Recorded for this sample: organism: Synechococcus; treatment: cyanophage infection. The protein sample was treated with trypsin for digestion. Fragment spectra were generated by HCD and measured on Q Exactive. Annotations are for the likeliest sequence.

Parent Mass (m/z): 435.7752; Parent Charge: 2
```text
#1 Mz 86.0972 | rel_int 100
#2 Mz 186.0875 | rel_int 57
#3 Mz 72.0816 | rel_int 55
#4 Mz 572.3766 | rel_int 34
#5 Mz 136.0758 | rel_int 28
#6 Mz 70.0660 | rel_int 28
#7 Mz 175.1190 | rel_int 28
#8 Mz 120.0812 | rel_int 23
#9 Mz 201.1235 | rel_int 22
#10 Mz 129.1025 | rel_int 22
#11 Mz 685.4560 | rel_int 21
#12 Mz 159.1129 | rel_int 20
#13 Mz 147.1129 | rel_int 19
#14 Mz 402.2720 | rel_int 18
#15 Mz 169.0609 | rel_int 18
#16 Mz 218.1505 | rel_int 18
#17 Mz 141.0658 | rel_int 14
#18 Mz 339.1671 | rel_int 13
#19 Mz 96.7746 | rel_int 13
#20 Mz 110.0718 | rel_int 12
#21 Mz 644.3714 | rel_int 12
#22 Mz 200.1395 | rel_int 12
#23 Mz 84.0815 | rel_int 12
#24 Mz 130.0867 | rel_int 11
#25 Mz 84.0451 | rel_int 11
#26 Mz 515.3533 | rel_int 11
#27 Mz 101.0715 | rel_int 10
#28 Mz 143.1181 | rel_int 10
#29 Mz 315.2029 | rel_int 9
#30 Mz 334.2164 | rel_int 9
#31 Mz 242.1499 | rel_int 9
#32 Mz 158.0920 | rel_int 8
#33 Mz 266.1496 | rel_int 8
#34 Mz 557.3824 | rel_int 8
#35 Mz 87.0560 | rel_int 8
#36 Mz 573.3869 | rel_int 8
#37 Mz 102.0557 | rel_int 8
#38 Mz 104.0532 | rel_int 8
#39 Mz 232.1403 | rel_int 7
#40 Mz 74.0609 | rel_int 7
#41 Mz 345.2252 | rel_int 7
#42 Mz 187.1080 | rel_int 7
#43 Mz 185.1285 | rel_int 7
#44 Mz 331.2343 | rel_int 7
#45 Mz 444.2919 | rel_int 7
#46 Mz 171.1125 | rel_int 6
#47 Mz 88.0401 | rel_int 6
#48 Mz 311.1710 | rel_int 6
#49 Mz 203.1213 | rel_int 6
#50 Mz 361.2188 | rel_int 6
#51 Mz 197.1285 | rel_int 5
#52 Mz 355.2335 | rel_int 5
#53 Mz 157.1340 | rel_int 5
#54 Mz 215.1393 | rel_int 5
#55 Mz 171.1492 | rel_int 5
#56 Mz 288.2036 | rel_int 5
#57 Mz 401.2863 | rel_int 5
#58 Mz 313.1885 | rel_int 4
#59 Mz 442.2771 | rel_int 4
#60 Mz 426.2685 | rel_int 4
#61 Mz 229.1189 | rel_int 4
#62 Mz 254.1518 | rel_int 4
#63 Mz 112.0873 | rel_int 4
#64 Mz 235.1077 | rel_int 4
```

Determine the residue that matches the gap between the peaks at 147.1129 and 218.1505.
Measured gap 71.0376 versus residue mass 71.0371: a match to alanine (A).

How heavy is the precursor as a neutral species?
Result 869.536 Da; calc: (m/z − 1.00728) × 2.

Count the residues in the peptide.
A total of 9 residues.

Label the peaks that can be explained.
84.0815 (imm K-NH3), 86.0972 (imm L/I), 87.0560 (imm N), 129.1025 (y1-H2O), 130.0867 (y1-NH3), 143.1181 (internal LG-CO), 147.1129 (y1), 157.1340 (internal IA-CO), 158.0920 (a2), 169.0609 (b2-NH3), 171.1125 (internal LG), 185.1285 (internal IA), 186.0875 (b2), 200.1395 (y2-H2O), 201.1235 (y2-NH3), 218.1505 (y2), 242.1499 (internal GIA), 331.2343 (y3), 339.1671 (b4-NH3), 355.2335 (internal LGIA), 402.2720 (y4), 515.3533 (y5), 572.3766 (y6), 685.4560 (y7)

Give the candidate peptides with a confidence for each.
ANLGIALAK (99%)